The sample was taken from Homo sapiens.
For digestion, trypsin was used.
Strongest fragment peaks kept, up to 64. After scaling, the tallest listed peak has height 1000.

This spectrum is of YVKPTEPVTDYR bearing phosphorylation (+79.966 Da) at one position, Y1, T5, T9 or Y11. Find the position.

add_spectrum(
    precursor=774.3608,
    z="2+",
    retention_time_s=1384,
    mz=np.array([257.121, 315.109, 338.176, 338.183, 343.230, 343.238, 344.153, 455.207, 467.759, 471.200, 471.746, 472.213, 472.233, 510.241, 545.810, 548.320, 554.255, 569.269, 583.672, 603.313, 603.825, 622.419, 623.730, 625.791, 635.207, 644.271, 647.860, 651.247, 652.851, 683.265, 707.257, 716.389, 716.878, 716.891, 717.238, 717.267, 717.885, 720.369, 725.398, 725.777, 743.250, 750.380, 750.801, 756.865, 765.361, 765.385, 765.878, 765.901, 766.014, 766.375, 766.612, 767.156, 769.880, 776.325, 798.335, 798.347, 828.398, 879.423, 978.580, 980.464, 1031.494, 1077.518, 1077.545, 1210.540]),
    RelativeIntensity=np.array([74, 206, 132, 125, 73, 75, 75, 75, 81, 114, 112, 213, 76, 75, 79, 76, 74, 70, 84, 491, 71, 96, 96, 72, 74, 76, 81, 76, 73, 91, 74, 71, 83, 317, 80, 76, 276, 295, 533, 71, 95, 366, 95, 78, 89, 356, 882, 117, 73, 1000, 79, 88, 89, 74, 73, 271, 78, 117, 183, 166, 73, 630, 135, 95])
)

A fit to b3+ at 471.200, y10++ at 603.313 and y8+ at 980.464 is obtained with Y1 and not with T5. Putting the modification on Y1 matches y10++ at 603.313, y6+ at 750.380 and b6+ at 798.347; putting it on T9 does not. The assignment to Y1 agrees with y10++ at 603.313, y6+ at 750.380 and y9+ at 1077.518, while the assignment to Y11 does not. The position is Y1, as in Y(+79.97)VKPTEPVTDYR.

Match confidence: very high, 99%
Peak identities: a2+ 315.109, y2+ 338.183, b3+ 471.200, y4+ 554.255, y10++ 603.313, y11++ 652.851, y6+ 750.380, parent-H2O++ 765.361, b6+ 798.347, y7+ 879.423, y8+ 980.464, y9+ 1077.518, b10+ 1210.540